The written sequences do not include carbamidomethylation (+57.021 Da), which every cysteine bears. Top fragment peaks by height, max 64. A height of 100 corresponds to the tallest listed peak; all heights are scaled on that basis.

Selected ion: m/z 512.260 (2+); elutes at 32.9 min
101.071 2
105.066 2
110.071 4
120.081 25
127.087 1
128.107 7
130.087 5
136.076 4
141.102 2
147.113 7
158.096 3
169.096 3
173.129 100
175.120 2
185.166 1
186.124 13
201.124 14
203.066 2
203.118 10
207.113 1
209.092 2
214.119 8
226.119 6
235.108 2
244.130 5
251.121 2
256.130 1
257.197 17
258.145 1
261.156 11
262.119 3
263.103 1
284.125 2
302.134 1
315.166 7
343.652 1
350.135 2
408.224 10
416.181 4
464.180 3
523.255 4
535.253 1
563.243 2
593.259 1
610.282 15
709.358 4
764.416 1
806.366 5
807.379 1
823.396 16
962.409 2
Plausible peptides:
* SINVSDFNK (99%)
Mods: none
Calculated monoisotopic mass: 1022.5033 Da
Bond coverage: 7 of 8
Protein: Phosphatase/nucleotidase (TPE_0660, S6A320)
Location: 628-636
Stretches of unproven order: S1-I2
Peaks accounted for:
| m/z | ion |
|---|---|
| 120.08 | imm. F |
| 130.09 | y1-17 |
| 147.11 | y1 |
| 173.13 | a2 |
| 186.12 | internal-NV-28 |
| 201.12 | b2 |
| 203.07 | internal-SD |
| 214.12 | internal-NV |
| 235.11 | internal-DF-28 |
| 244.13 | y2-17 |
| 261.16 | y2 |
| 262.12 | internal-FN |
| 263.10 | internal-DF |
| 284.13 | internal-VSD-18 |
| 302.13 | internal-VSD |
| 315.17 | b3 |
| 350.14 | internal-SDF |
| 408.22 | y3 |
| 416.18 | internal-NVSD |
| 464.18 | internal-SDFN |
| 523.26 | y4 |
| 593.26 | y5-17 |
| 610.28 | y5 |
| 709.36 | y6 |
| 806.37 | y7-17 |
| 823.40 | y7 |

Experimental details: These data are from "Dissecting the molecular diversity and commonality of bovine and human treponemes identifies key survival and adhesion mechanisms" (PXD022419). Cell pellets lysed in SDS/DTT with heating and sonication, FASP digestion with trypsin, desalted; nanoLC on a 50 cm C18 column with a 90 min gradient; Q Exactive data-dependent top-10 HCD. The proteins underwent trypsin digestion. The spectra were recorded on Q Exactive.